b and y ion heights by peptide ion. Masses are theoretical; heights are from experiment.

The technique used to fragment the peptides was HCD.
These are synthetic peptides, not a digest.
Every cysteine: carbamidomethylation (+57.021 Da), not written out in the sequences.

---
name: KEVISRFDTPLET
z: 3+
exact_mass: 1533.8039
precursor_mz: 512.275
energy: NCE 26
data:
- peak_mz: 120.066
  int: 0.570
  assignment: "y1"
- peak_mz: 249.108
  int: 0.060
  assignment: "y2"
- peak_mz: 258.145
  int: 0.010
  assignment: "b2"
- peak_mz: 357.213
  int: 0.020
  assignment: "b3"
- peak_mz: 459.245
  int: 0.010
  assignment: "y4"
- peak_mz: 488.267
  int: 0.040
  assignment: "b8(2+)"
- peak_mz: 538.790
  int: 0.510
  assignment: "b9(2+)"
- peak_mz: 587.317
  int: 0.210
  assignment: "b10(2+)"
- peak_mz: 643.859
  int: 1.000
  assignment: "b11(2+)"
- peak_mz: 708.380
  int: 0.940
  assignment: "b12(2+)"
- peak_mz: 975.526
  int: 0.030
  assignment: "b8"
- peak_mz: 1076.573
  int: 0.050
  assignment: "b9"

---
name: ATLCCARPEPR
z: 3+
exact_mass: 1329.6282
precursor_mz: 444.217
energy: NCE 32
data:
- peak_mz: 173.092
  int: 0.140
  assignment: "b2"
- peak_mz: 175.119
  int: 0.120
  assignment: "y1"
- peak_mz: 272.172
  int: 0.890
  assignment: "y2"
- peak_mz: 327.688
  int: 0.010
  assignment: "y5(2+)"
- peak_mz: 363.206
  int: 0.050
  assignment: "y6(2+)"
- peak_mz: 443.222
  int: 0.200
  assignment: "y7(2+)"
- peak_mz: 498.267
  int: 0.120
  assignment: "y4"
- peak_mz: 523.237
  int: 1.000
  assignment: "y8(2+)"
- peak_mz: 579.779
  int: 0.960
  assignment: "y9(2+)"
- peak_mz: 630.303
  int: 0.270
  assignment: "y10(2+)"

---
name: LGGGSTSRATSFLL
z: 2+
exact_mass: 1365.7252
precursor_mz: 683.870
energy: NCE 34
data:
- peak_mz: 132.102
  int: 0.180
  assignment: "y1"
- peak_mz: 171.113
  int: 0.220
  assignment: "b2"
- peak_mz: 228.134
  int: 0.070
  assignment: "b3"
- peak_mz: 245.186
  int: 0.400
  assignment: "y2"
- peak_mz: 285.156
  int: 0.060
  assignment: "b4"
- peak_mz: 394.206
  int: 0.010
  assignment: "b9(2+)"
- peak_mz: 444.730
  int: 0.050
  assignment: "b10(2+)"
- peak_mz: 473.235
  int: 0.020
  assignment: "b6"
- peak_mz: 488.246
  int: 0.050
  assignment: "b11(2+)"
- peak_mz: 561.781
  int: 0.040
  assignment: "b12(2+)"
- peak_mz: 618.323
  int: 0.010
  assignment: "b13(2+)"
- peak_mz: 716.369
  int: 0.060
  assignment: "b8"
- peak_mz: 787.406
  int: 0.070
  assignment: "b9"
- peak_mz: 807.472
  int: 0.030
  assignment: "y7"
- peak_mz: 888.453
  int: 0.100
  assignment: "b10"
- peak_mz: 894.504
  int: 0.100
  assignment: "y8"
- peak_mz: 975.485
  int: 0.400
  assignment: "b11"
- peak_mz: 995.552
  int: 0.120
  assignment: "y9"
- peak_mz: 1082.584
  int: 0.070
  assignment: "y10"
- peak_mz: 1122.554
  int: 1.000
  assignment: "b12"
- peak_mz: 1139.605
  int: 0.070
  assignment: "y11"
- peak_mz: 1196.627
  int: 0.180
  assignment: "y12"
- peak_mz: 1235.638
  int: 0.160
  assignment: "b13"
- peak_mz: 1253.648
  int: 0.330
  assignment: "y13"

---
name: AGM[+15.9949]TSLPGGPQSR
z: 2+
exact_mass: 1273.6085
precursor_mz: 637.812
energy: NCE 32
data:
- peak_mz: 276.101
  int: 0.040
  assignment: "b3"
- peak_mz: 349.683
  int: 0.020
  assignment: "y7(2+)"
- peak_mz: 377.149
  int: 0.030
  assignment: "b4"
- peak_mz: 464.181
  int: 0.020
  assignment: "b5"
- peak_mz: 487.262
  int: 0.020
  assignment: "y4"
- peak_mz: 544.284
  int: 0.020
  assignment: "y5"
- peak_mz: 577.265
  int: 0.010
  assignment: "b6"
- peak_mz: 601.305
  int: 0.040
  assignment: "y6"
- peak_mz: 698.358
  int: 1.000
  assignment: "y7"
- peak_mz: 811.442
  int: 0.110
  assignment: "y8"
- peak_mz: 898.474
  int: 0.110
  assignment: "y9"
- peak_mz: 999.522
  int: 0.100
  assignment: "y10"

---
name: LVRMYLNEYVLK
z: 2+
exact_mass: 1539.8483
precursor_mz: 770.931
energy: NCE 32
data:
- peak_mz: 147.113
  int: 0.461
  assignment: "y1"
- peak_mz: 213.160
  int: 0.038
  assignment: "b2"
- peak_mz: 260.197
  int: 0.635
  assignment: "y2"
- peak_mz: 359.265
  int: 0.115
  assignment: "y3"
- peak_mz: 369.261
  int: 0.077
  assignment: "b3"
- peak_mz: 445.749
  int: 0.038
  assignment: "b7(2+)"
- peak_mz: 500.301
  int: 0.019
  assignment: "b4"
- peak_mz: 510.271
  int: 0.308
  assignment: "b8(2+)"
- peak_mz: 522.329
  int: 0.115
  assignment: "y4"
- peak_mz: 591.802
  int: 0.096
  assignment: "b9(2+)"
- peak_mz: 641.337
  int: 0.019
  assignment: "b10(2+)"
- peak_mz: 663.365
  int: 0.077
  assignment: "b5"
- peak_mz: 776.449
  int: 0.154
  assignment: "b6"
- peak_mz: 878.498
  int: 0.019
  assignment: "y7"
- peak_mz: 890.492
  int: 0.173
  assignment: "b7"
- peak_mz: 1019.534
  int: 1.000
  assignment: "b8"
- peak_mz: 1041.562
  int: 0.019
  assignment: "y8"
- peak_mz: 1172.602
  int: 0.038
  assignment: "y9"
- peak_mz: 1182.598
  int: 0.673
  assignment: "b9"
- peak_mz: 1281.666
  int: 0.577
  assignment: "b10"
- peak_mz: 1394.750
  int: 0.231
  assignment: "b11"

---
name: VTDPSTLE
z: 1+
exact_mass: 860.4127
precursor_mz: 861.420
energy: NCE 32
data:
- peak_mz: 201.123
  int: 0.090
  assignment: "b2"
- peak_mz: 261.145
  int: 0.170
  assignment: "y2"
- peak_mz: 316.150
  int: 0.230
  assignment: "b3"
- peak_mz: 362.192
  int: 0.130
  assignment: "y3"
- peak_mz: 413.203
  int: 0.150
  assignment: "b4"
- peak_mz: 500.235
  int: 0.110
  assignment: "b5"
- peak_mz: 546.277
  int: 1.000
  assignment: "y5"
- peak_mz: 601.283
  int: 0.170
  assignment: "b6"
- peak_mz: 661.304
  int: 0.120
  assignment: "y6"
- peak_mz: 714.367
  int: 0.230
  assignment: "b7"

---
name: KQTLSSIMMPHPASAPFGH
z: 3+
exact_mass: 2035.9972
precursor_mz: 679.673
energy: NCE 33
data:
- peak_mz: 156.077
  int: 1.000
  assignment: "y1"
- peak_mz: 213.098
  int: 0.340
  assignment: "y2"
- peak_mz: 229.113
  int: 0.010
  assignment: "y4(2+)"
- peak_mz: 257.161
  int: 0.110
  assignment: "b2"
- peak_mz: 358.208
  int: 0.050
  assignment: "b3"
- peak_mz: 360.167
  int: 0.060
  assignment: "y3"
- peak_mz: 392.193
  int: 0.100
  assignment: "y8(2+)"
- peak_mz: 445.244
  int: 0.030
  assignment: "b8(2+)"
- peak_mz: 457.219
  int: 0.510
  assignment: "y4"
- peak_mz: 460.722
  int: 0.040
  assignment: "y9(2+)"
- peak_mz: 471.293
  int: 0.030
  assignment: "b4"
- peak_mz: 509.249
  int: 0.060
  assignment: "y10(2+)"
- peak_mz: 528.257
  int: 0.080
  assignment: "y5"
- peak_mz: 574.769
  int: 0.030
  assignment: "y11(2+)"
- peak_mz: 615.289
  int: 0.140
  assignment: "y6"
- peak_mz: 627.820
  int: 0.040
  assignment: "b11(2+)"
- peak_mz: 640.289
  int: 0.030
  assignment: "y12(2+)"
- peak_mz: 645.357
  int: 0.040
  assignment: "b6"
- peak_mz: 686.326
  int: 0.070
  assignment: "y7"
- peak_mz: 696.831
  int: 0.020
  assignment: "y13(2+)"
- peak_mz: 711.865
  int: 0.020
  assignment: "b13(2+)"
- peak_mz: 740.347
  int: 0.020
  assignment: "y14(2+)"
- peak_mz: 755.381
  int: 0.040
  assignment: "b14(2+)"
- peak_mz: 758.441
  int: 0.090
  assignment: "b7"
- peak_mz: 783.378
  int: 0.540
  assignment: "y8"
- peak_mz: 783.863
  int: 0.050
  assignment: "y15(2+)"
- peak_mz: 790.900
  int: 0.020
  assignment: "b15(2+)"
- peak_mz: 889.481
  int: 0.120
  assignment: "b8"
- peak_mz: 890.929
  int: 0.030
  assignment: "y17(2+)"
- peak_mz: 920.437
  int: 0.050
  assignment: "y9"
- peak_mz: 1017.490
  int: 0.200
  assignment: "y10"
- peak_mz: 1020.522
  int: 0.090
  assignment: "b9"
- peak_mz: 1148.531
  int: 0.030
  assignment: "y11"
- peak_mz: 1254.633
  int: 0.030
  assignment: "b11"
- peak_mz: 1279.571
  int: 0.050
  assignment: "y12"

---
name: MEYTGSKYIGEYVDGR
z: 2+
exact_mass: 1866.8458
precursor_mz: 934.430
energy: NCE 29
data:
- peak_mz: 175.119
  int: 0.120
  assignment: "y1"
- peak_mz: 232.140
  int: 0.930
  assignment: "y2"
- peak_mz: 261.090
  int: 0.550
  assignment: "b2"
- peak_mz: 347.167
  int: 0.110
  assignment: "y3"
- peak_mz: 424.154
  int: 0.120
  assignment: "b3"
- peak_mz: 525.201
  int: 0.120
  assignment: "b4"
- peak_mz: 609.299
  int: 0.190
  assignment: "y5"
- peak_mz: 722.857
  int: 0.530
  assignment: "y13(2+)"
- peak_mz: 795.363
  int: 1.000
  assignment: "y7"
- peak_mz: 797.350
  int: 0.130
  assignment: "b7"
- peak_mz: 804.389
  int: 0.930
  assignment: "y14(2+)"
- peak_mz: 868.910
  int: 0.170
  assignment: "y15(2+)"
- peak_mz: 908.447
  int: 0.680
  assignment: "y8"
- peak_mz: 960.413
  int: 0.310
  assignment: "b8"
- peak_mz: 1071.510
  int: 0.970
  assignment: "y9"
- peak_mz: 1073.497
  int: 0.290
  assignment: "b9"
- peak_mz: 1199.605
  int: 0.260
  assignment: "y10"
- peak_mz: 1343.659
  int: 0.680
  assignment: "y12"
- peak_mz: 1444.707
  int: 0.320
  assignment: "y13"
- peak_mz: 1636.720
  int: 0.380
  assignment: "b14"

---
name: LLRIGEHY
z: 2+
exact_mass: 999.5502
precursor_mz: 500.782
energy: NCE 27
data:
- peak_mz: 182.081
  int: 0.310
  assignment: "y1"
- peak_mz: 227.175
  int: 0.030
  assignment: "b2"
- peak_mz: 319.140
  int: 0.180
  assignment: "y2"
- peak_mz: 383.277
  int: 0.060
  assignment: "b3"
- peak_mz: 410.245
  int: 1.000
  assignment: "b7(2+)"
- peak_mz: 444.240
  int: 0.060
  assignment: "y7(2+)"
- peak_mz: 448.183
  int: 0.020
  assignment: "y3"
- peak_mz: 496.361
  int: 0.020
  assignment: "b4"
- peak_mz: 505.204
  int: 0.040
  assignment: "y4"
- peak_mz: 553.382
  int: 0.040
  assignment: "b5"
- peak_mz: 618.288
  int: 0.060
  assignment: "y5"
- peak_mz: 682.425
  int: 0.500
  assignment: "b6"
- peak_mz: 774.389
  int: 0.070
  assignment: "y6"
- peak_mz: 819.484
  int: 0.150
  assignment: "b7"
- peak_mz: 887.473
  int: 0.020
  assignment: "y7"

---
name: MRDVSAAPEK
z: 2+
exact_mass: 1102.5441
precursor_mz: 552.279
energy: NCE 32
data:
- peak_mz: 147.113
  int: 0.286
  assignment: "y1"
- peak_mz: 258.145
  int: 0.029
  assignment: "y5(2+)"
- peak_mz: 276.155
  int: 0.057
  assignment: "y2"
- peak_mz: 366.179
  int: 0.029
  assignment: "b7(2+)"
- peak_mz: 373.208
  int: 0.571
  assignment: "y3"
- peak_mz: 403.176
  int: 0.029
  assignment: "b3"
- peak_mz: 444.245
  int: 0.057
  assignment: "y4"
- peak_mz: 589.276
  int: 0.029
  assignment: "b5"
- peak_mz: 660.313
  int: 0.200
  assignment: "b6"
- peak_mz: 731.350
  int: 1.000
  assignment: "b7"
- peak_mz: 816.410
  int: 0.029
  assignment: "y8"
- peak_mz: 957.446
  int: 0.286
  assignment: "b9"

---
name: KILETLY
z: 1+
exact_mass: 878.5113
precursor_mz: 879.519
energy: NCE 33
data:
- peak_mz: 182.081
  int: 0.120
  assignment: "y1"
- peak_mz: 242.186
  int: 0.190
  assignment: "b2"
- peak_mz: 295.165
  int: 0.230
  assignment: "y2"
- peak_mz: 355.270
  int: 0.570
  assignment: "b3"
- peak_mz: 396.213
  int: 0.150
  assignment: "y3"
- peak_mz: 484.313
  int: 0.600
  assignment: "b4"
- peak_mz: 525.255
  int: 0.060
  assignment: "y4"
- peak_mz: 585.361
  int: 0.680
  assignment: "b5"
- peak_mz: 638.340
  int: 0.110
  assignment: "y5"
- peak_mz: 698.445
  int: 1.000
  assignment: "b6"

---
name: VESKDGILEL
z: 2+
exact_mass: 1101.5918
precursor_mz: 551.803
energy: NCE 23
data:
- peak_mz: 132.102
  int: 0.300
  assignment: "y1"
- peak_mz: 229.118
  int: 0.630
  assignment: "b2"
- peak_mz: 261.145
  int: 0.260
  assignment: "y2"
- peak_mz: 316.150
  int: 0.040
  assignment: "b3"
- peak_mz: 374.229
  int: 0.100
  assignment: "y3"
- peak_mz: 421.735
  int: 0.120
  assignment: "b8(2+)"
- peak_mz: 444.245
  int: 0.040
  assignment: "b4"
- peak_mz: 486.256
  int: 0.620
  assignment: "b9(2+)"
- peak_mz: 502.269
  int: 0.040
  assignment: "y9(2+)"
- peak_mz: 729.378
  int: 0.310
  assignment: "b7"
- peak_mz: 787.456
  int: 0.050
  assignment: "y7"
- peak_mz: 842.462
  int: 0.790
  assignment: "b8"
- peak_mz: 874.488
  int: 1.000
  assignment: "y8"
- peak_mz: 971.504
  int: 0.510
  assignment: "b9"
- peak_mz: 1003.531
  int: 0.230
  assignment: "y9"

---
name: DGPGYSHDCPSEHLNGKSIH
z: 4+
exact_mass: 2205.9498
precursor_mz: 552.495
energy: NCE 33
data:
- peak_mz: 156.077
  int: 1.000
  assignment: "y1"
- peak_mz: 173.056
  int: 0.090
  assignment: "b2"
- peak_mz: 269.161
  int: 0.040
  assignment: "y2"
- peak_mz: 270.108
  int: 0.010
  assignment: "b3"
- peak_mz: 328.180
  int: 0.010
  assignment: "y6(2+)"
- peak_mz: 356.193
  int: 0.050
  assignment: "y3"
- peak_mz: 384.722
  int: 0.030
  assignment: "y7(2+)"
- peak_mz: 406.879
  int: 0.030
  assignment: "y11(3+)"
- peak_mz: 453.251
  int: 0.100
  assignment: "y8(2+)"
- peak_mz: 460.223
  int: 0.030
  assignment: "y12(3+)"
- peak_mz: 490.193
  int: 0.010
  assignment: "b5"
- peak_mz: 517.773
  int: 0.020
  assignment: "y9(2+)"
- peak_mz: 541.309
  int: 0.050
  assignment: "y5"
- peak_mz: 544.251
  int: 0.160
  assignment: "y14(3+)"
- peak_mz: 561.289
  int: 0.040
  assignment: "y10(2+)"
- peak_mz: 573.262
  int: 0.180
  assignment: "y15(3+)"
- peak_mz: 609.815
  int: 0.150
  assignment: "y11(2+)"
- peak_mz: 627.616
  int: 0.100
  assignment: "y16(3+)"
- peak_mz: 646.623
  int: 0.500
  assignment: "y17(3+)"
- peak_mz: 655.352
  int: 0.120
  assignment: "y6"
- peak_mz: 678.974
  int: 0.140
  assignment: "y18(3+)"
- peak_mz: 689.830
  int: 0.080
  assignment: "y12(2+)"
- peak_mz: 747.344
  int: 0.090
  assignment: "y13(2+)"
- peak_mz: 768.436
  int: 0.070
  assignment: "y7"
- peak_mz: 815.873
  int: 0.030
  assignment: "y14(2+)"
- peak_mz: 859.389
  int: 0.030
  assignment: "y15(2+)"
- peak_mz: 905.495
  int: 0.010
  assignment: "y8"
- peak_mz: 940.921
  int: 0.010
  assignment: "y16(2+)"